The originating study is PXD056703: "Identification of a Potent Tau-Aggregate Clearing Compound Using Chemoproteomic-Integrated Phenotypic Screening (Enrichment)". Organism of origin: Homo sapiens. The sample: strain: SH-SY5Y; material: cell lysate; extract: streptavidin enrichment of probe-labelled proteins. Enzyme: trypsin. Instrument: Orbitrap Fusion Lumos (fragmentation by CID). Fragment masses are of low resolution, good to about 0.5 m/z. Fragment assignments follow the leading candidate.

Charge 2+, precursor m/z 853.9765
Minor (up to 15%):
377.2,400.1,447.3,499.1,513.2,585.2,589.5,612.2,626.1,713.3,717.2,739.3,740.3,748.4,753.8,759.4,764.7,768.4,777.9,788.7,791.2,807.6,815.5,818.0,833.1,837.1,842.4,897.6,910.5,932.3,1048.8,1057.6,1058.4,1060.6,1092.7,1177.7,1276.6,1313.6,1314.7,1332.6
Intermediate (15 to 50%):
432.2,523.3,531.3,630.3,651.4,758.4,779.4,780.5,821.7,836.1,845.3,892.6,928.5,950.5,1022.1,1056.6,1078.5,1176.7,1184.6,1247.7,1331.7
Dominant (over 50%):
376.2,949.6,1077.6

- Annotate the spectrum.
    376.2 y1
  377.2 y1 isotope
  432.2 a4
  513.2 b5-H2O
  523.3 y2
  531.3 b5
  612.2 b6-H2O
  630.3 b6
  651.4 y3
  758.4 b7
  759.4 b7 isotope
  779.4 y4
  780.5 y4 isotope
  815.5 b8
  845.3 precursor-H2O 2+
  892.6 y5
  910.5 b9-H2O
  928.5 b9
  949.6 y6
  950.5 y6 isotope
  1056.6 b10
  1057.6 b10 isotope
  1060.6 y7-NH3
  1077.6 y7
  1078.5 y7 isotope
  1176.7 y8
  1177.7 y8 isotope
  1184.6 b11
  1247.7 y9
  1313.6 b12-H2O
  1314.7 b12-NH3
  1331.7 b12
  1332.6 b12 isotope

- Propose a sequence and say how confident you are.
  LSQMAVQGLQQFK[+229.1629]
ID confidence: 0.99
Close rivals: nothing close

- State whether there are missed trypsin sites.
  None.